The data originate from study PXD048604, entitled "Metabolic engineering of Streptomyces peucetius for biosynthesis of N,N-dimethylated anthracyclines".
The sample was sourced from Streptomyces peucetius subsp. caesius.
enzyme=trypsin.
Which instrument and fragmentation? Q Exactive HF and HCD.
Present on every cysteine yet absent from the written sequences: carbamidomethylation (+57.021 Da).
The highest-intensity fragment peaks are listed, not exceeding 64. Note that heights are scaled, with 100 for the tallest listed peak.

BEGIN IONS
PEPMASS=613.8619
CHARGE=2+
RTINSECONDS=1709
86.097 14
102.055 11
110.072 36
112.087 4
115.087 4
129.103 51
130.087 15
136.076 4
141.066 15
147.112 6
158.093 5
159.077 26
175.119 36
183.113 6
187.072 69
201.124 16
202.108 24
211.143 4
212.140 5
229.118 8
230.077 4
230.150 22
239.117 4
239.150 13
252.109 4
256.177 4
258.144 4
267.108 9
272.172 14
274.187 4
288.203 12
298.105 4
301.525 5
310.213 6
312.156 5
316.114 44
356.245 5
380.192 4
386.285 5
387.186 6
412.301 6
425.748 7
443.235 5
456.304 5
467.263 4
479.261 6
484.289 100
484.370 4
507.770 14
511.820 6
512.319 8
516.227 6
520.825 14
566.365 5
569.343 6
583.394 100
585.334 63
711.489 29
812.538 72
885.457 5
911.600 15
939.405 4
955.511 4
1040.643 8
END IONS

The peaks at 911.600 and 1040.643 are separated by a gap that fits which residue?
A difference of 129.043 is observed; it matches glutamate (E), residue mass 129.043.

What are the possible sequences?
#1 GEEVTKPLVVR [near certain, 99%]

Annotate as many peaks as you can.
y1 at 175.119, y2 at 274.187, y5 at 583.394, y6 at 711.489, y6 2+ at 356.245, y7 at 812.538, y8 at 911.600, y8 2+ at 456.304, y9 at 1040.643, y9 2+ at 520.825, b2 at 187.072, b3 at 316.114, b5 at 516.227, y1-NH3 at 158.093, y2-H2O at 256.177, y5-NH3 at 566.365, y9-H2O 2+ at 511.820, y9-NH3 2+ at 512.319, b3-H2O at 298.105, a2 at 159.077, int. VT-H2O at 183.113, int. VT at 201.124, int. PL at 211.143, int. TK-H2O at 212.140, int. EV at 229.118, int. TK at 230.150, int. PLV at 310.213, imm L/I at 86.097, imm E at 102.055, imm R-NH3 at 112.087

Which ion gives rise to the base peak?
At m/z 583.394: y5, corresponding to the last 5 residues (PLVVR), charge 1+.